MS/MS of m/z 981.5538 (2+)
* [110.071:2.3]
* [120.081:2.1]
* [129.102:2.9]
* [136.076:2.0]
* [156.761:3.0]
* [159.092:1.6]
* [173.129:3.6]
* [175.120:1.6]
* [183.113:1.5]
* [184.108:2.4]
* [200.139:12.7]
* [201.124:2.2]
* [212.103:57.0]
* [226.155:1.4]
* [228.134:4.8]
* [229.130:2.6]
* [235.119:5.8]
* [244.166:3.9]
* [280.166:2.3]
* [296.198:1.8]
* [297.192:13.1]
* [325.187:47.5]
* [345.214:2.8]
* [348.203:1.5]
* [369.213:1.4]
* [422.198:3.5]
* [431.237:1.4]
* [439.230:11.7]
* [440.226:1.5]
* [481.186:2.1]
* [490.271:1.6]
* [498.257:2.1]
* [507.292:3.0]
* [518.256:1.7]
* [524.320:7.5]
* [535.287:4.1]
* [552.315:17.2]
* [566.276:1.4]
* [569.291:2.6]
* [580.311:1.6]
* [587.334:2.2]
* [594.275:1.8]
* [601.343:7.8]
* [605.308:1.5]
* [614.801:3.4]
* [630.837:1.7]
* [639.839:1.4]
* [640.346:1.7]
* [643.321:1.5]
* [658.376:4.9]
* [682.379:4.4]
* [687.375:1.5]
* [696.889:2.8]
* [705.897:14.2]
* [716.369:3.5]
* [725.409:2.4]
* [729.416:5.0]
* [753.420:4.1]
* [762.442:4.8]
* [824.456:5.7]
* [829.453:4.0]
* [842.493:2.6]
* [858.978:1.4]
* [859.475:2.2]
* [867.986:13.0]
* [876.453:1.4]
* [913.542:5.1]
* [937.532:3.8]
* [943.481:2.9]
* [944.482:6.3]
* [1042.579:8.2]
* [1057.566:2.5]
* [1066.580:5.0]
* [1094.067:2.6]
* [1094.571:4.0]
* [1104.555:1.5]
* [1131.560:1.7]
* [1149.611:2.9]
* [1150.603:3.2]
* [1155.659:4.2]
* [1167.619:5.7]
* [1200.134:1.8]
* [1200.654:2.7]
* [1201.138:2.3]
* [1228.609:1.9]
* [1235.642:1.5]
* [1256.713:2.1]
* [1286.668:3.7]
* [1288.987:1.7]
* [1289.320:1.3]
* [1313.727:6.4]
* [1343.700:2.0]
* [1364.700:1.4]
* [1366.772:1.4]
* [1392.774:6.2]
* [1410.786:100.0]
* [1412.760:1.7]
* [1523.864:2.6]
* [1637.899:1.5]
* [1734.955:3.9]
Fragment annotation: y1-H2O (129.102), int(PN-CO) (184.108), a2 (200.139), int(PN) (212.103), y2-H2O (226.155), b2 (228.134), y2 (244.166), a3 (297.192), b3 (325.187), y3 (345.214), int(IPGT) (369.213), b4-NH3 (422.198), b4 (439.230), int(PGTIE) (498.257), a5 (524.320), b5-NH3 (535.287), b5 (552.315), int(PGTIEA) (569.291), int(PNIPGT) (580.311), y5 (587.334), y6 (658.376), y14-H2O++ (696.889), y14++ (705.897), y7 (729.416), y15++ (762.442), y8 (842.493), y17-H2O++ (858.978), y17-NH3++ (859.475), y17++ (867.986), y9 (913.542), y10 (1042.579), y11 (1155.659), y12 (1256.713), y13 (1313.727), y14-H2O (1392.774), y14 (1410.786), y15 (1523.864), y16 (1637.899), y17 (1734.955)
First choice: NLPNIPGTIEALAALETPK (confidence 99%)
Modifications: none; Error: +4.9 ppm; Matched intensity: 71%; Backbone bonds with an ion: 15 of 18; Source protein: Glutamine synthetase catalytic region (Amuc_1258, B2URJ8); Order not shown by the fragments: N1-L2, L15-E16, P18-K19

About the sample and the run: Sample source (organism): Akkermansia muciniphila ATCC BAA-835. Recorded for this sample: strain: MucT (ATCC BAA-835); material: cells; medium: basal medium; treatment: vehicle control; time: 21 h. Protein cleavage by trypsin. The instrument was Orbitrap Exploris 480, and the fragmentation method was HCD.